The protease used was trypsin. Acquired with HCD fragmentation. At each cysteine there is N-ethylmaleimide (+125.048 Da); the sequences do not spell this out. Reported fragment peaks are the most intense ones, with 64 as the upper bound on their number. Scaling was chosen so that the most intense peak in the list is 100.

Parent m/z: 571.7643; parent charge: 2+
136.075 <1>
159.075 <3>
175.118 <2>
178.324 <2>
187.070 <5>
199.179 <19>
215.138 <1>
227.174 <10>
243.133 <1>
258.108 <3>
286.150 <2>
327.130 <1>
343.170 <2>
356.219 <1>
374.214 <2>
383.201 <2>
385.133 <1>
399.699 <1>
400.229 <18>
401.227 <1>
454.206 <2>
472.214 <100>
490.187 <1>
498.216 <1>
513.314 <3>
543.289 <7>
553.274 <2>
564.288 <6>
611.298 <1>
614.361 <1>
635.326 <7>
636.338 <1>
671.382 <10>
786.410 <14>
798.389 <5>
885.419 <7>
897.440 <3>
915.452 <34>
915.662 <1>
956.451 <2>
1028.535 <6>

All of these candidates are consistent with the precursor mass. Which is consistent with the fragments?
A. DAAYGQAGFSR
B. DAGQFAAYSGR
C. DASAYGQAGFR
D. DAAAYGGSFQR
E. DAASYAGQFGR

E. b and y ions that find a matching peak: 5 for A, 4 for B, 6 for C, 5 for D and 9 for E.

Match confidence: 99%
Ion assignments: y8 885.42 | y6 635.33 | y5 564.29 | y7 798.39 | b2 187.07 | a2 159.08 | b3 258.11 | y9 956.45 | y1 175.12 | immonium Y 136.08 | y7^2+ 399.70 | b4-H2O 327.13 | b5-H2O 490.19
Apparently also in the isolation window: ILEDGTIPQR (2+), giving b2 227.17 | b3 356.22 | y3 400.23 | y4 513.31 | y5 614.36 | y6 671.38 | y7 786.41 | y8 915.45 | y9 1028.54